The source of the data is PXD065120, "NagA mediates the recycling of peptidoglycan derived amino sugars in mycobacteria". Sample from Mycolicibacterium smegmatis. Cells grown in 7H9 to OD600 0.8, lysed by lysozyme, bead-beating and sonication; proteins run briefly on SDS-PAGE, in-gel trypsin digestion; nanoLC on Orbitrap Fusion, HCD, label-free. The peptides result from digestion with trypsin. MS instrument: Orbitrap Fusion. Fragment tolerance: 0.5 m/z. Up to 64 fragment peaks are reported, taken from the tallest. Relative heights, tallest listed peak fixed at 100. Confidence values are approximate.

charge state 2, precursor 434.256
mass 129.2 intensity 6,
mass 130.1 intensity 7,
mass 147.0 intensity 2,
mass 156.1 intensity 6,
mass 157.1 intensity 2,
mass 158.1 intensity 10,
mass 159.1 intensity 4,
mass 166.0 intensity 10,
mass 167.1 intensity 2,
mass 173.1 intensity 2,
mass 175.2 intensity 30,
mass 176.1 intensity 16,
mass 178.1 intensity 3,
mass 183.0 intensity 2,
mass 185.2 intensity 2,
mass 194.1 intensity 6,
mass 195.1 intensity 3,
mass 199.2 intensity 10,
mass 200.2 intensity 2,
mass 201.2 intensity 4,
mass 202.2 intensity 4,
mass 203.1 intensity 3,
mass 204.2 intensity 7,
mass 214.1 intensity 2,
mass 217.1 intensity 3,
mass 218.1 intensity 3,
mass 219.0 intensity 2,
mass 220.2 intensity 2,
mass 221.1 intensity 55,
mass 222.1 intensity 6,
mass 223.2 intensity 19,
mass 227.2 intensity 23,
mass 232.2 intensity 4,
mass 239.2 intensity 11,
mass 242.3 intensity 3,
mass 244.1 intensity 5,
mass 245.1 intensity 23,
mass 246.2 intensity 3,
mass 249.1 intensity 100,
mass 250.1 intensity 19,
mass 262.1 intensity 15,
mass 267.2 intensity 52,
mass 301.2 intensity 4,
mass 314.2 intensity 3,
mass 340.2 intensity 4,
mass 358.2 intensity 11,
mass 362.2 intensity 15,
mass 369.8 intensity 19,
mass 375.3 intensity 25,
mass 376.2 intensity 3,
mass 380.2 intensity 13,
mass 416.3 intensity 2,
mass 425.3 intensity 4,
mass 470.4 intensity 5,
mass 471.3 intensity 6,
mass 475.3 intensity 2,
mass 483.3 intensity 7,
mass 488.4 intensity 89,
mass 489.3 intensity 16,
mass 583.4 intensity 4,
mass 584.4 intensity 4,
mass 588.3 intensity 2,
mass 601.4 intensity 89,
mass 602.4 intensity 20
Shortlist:
- HELLLSR	fair, 65%
- EHLLLSR	speculative, 35%
These differ by one swap of neighbours.
Precursor neutral mass: 866.497 Da
Matched peaks, taking the likeliest candidate:
b(2)-H2O	249.1
y(4)	488.4
y(5)	601.4
b(2)	267.2
y(1)	175.2
y(3)	375.3
y(2)-NH3 or y(4)^2	245.1
y(5) M+1	602.4
y(4) M+1	489.3
y(2)	262.1
b(3)-H2O	362.2
b(3)	380.2
y(3)-NH3	358.2
a(2)	239.2
y(1)-NH3	158.1
y(4)-NH3	471.3
y(4)-H2O	470.4
y(2)-H2O	244.1
y(5)-H2O	583.4
y(3) M+1	376.2
b(4)-H2O	475.3